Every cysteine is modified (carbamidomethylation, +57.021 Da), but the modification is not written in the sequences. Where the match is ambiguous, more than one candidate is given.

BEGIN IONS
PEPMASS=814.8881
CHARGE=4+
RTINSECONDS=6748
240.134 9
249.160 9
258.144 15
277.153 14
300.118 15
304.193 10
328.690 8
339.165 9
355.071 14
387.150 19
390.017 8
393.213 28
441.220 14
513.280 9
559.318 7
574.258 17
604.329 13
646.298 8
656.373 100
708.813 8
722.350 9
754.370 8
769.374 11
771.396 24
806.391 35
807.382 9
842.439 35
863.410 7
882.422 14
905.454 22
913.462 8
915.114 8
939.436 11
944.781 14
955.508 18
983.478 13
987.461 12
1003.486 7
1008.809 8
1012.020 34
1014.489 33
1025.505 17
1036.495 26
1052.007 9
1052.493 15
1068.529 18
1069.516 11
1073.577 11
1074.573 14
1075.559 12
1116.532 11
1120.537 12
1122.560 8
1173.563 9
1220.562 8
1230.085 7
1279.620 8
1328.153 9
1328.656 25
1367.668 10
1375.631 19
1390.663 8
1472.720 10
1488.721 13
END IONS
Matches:
* SQPSDSPVNLEHSQLTEENKMVSDTNLEK [good, 90%]
Calculated monoisotopic mass: 3255.5201 Da | Mass error: +1.0 ppm | Backbone bonds with an ion: 12 of 28 | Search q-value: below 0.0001 | Measured neutral mass: 3255.523 Da
Identified fragments: 258.144 is y2-H2O, 300.118 is PSD internal, 387.150 is PSDS internal, 604.329 is y5, 646.298 is b12^2, 806.391 is y7, 905.454 is y8, 983.478 is y17^2, 1014.489 is y27^3, 1025.505 is b10, 1036.495 is y9, 1052.007 is y18^2, 1116.532 is y19^2, 1230.085 is y21^2, 1279.620 is y22^2, 1328.153 is y23^2, 1328.656 is y23^2 iso1, 1390.663 is y12-NH3, 1472.720 is y26^2

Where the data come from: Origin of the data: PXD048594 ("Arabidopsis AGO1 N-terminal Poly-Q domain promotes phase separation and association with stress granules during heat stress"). Sampled organism(s): Arabidopsis thaliana. The sample: material: seedlings, GFP immunoprecipitate. Proteins were cut into peptides with trypsin. Spectrometer: Q Exactive Plus.